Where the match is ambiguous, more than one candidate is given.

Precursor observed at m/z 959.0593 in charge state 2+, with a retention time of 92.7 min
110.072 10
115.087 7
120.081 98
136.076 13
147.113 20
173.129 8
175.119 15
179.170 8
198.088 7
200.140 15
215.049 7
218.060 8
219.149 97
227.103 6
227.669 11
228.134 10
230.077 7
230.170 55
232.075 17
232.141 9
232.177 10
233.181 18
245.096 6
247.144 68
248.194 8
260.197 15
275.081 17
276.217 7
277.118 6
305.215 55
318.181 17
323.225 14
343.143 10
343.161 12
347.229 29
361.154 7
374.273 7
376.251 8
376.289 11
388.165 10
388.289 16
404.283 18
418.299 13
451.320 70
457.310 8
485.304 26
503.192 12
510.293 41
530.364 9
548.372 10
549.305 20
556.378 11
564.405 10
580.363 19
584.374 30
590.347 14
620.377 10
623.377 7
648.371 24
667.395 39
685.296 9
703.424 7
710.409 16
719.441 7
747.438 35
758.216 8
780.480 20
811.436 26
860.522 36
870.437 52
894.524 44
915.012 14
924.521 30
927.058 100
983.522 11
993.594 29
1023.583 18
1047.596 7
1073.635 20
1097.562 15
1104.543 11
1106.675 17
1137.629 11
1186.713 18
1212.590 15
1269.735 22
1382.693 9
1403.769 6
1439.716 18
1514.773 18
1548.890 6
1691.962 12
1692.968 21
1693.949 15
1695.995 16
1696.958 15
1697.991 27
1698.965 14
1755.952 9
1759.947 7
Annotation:
* 451.320 = y1
* 580.363 = y2
* 667.395 = y3
* 780.480 = y4
* 894.524 = y5
* 993.594 = y6
* 1106.675 = y7
* 1269.735 = y8
* 549.305 = b2
* 648.371 = b3
* 811.436 = b4
* 924.521 = b5
* 1023.583 = b6
* 1137.629 = b7
* 485.304 = b2-CH4SO
* 584.374 = b3-CH4SO
* 747.438 = b4-CH4SO
* 860.522 = b5-CH4SO
* 1073.635 = b7-CH4SO
* 1186.713 = b8-CH4SO
* 374.273 = a1
* 620.377 = a3
* 927.058 = precursor-CH4SO++
* 136.076 = Imm-Y
* 305.215 = cleaved tag
Proposed peptide: [+304.2071]-PM[+15.9949]VYLVNLSEK[+304.2071], 0.99
Modified residues: a TMTpro tag on the N-terminus, oxidation on M2 and a TMTpro tag on K11 | Monoisotopic mass: 1916.0938 Da | Error: +5.3 ppm | Cleavages seen: 9 of 10 | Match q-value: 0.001 | Species: Homo sapiens | Observed mass: 1916.104 Da | Order not fixed by the main ion series: P1-M2

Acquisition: Recorded for this sample: organism: Homo sapiens; influenza A virus; strain: A549; material: cells; fraction: F13. Digested with trypsin. Fragment ions were generated by HCD.